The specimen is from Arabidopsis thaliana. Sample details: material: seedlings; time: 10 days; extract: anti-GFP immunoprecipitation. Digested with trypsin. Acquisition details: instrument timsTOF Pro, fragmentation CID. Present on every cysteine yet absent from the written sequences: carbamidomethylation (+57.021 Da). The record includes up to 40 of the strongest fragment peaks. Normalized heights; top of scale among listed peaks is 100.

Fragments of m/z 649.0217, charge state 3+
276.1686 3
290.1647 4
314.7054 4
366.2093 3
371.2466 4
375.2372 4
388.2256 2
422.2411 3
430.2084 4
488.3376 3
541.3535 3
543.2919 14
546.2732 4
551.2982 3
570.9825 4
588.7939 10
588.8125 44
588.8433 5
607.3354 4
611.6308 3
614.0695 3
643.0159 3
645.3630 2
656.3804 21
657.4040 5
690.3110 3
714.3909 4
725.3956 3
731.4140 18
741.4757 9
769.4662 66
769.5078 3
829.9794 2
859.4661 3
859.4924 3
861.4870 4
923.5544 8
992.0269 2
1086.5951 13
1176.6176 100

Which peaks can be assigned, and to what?
- 276.1686: y2+ +TR
- 375.2372: y3+ +V
- 731.4140: y6+ +QDL
- 366.2093: y6++
- 859.4661: y7+ +Q
- 1176.6176: y10+ +PGY
- 588.8125: y10++
- 645.3630: y11++ +L
- 430.2084: b4+
- 543.2919: b5+ +L
- 656.3804: b6+ +L
- 769.4662: b7+ +L
- 923.5544: b9+ +PG
- 1086.5951: b10+ +Y
- 714.3909: y6-NH3+
- 643.0159: prec-H2O+++

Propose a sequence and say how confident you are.
DRTGLLLPGYQQDLVTR 0.99

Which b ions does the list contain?
b4, b5, b6, b7, b9 and b10.

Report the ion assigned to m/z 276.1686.
That peak, m/z 276.1686, is y2+: the last 2 residues (TR), charge 1+.